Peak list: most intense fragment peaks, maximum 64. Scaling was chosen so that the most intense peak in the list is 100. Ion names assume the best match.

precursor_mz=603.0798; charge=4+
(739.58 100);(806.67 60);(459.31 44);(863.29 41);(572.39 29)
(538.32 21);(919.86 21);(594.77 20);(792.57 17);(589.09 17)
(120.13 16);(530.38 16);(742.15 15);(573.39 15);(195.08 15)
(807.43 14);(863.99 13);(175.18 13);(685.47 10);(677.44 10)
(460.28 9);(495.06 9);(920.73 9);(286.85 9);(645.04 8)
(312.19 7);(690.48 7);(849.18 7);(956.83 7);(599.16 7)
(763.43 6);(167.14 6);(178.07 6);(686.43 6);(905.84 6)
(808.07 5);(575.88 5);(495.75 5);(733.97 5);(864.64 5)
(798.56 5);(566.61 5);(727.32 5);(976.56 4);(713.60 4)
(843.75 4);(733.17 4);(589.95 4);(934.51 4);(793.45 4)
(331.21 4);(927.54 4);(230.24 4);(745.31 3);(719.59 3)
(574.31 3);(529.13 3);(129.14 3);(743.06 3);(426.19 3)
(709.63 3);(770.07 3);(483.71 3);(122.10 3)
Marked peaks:
175.18 y1 +R
312.19 y2 +H
459.31 y3 +F
230.24 y3++
572.39 y4 +L
286.85 y4++
685.47 y5 +I
798.56 y6 +I
927.54 y7 +E
713.60 y11++
770.07 y12++ +L
843.75 y13++ +F
739.58 y17+++
195.08 b2 +GH
742.15 b12++
495.06 b12+++
806.67 b13++ +E
538.32 b13+++
863.29 b14++ +I
919.86 b15++ +I
167.14 a2
120.13 F immonium
460.28 y3 isotope
686.43 y5 isotope
Leading candidate: GHFRPEFLNRLDEIILFHR
Assignment confidence: favoured
Alternatives: GHFRPEFLNRIDEIILFHR - outside chance
Leucine and isoleucine cannot be told apart here.
Observed mass: 2408.290 Da

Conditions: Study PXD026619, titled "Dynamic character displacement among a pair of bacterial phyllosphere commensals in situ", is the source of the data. Species in the dataset: Rhizobium sp. Leaf68 and Sphingomonas sp. Leaf257. Digestion protease: trypsin. How were the spectra acquired? On Orbitrap Fusion, using HCD. MS2 resolution: low (0.5 m/z tolerance).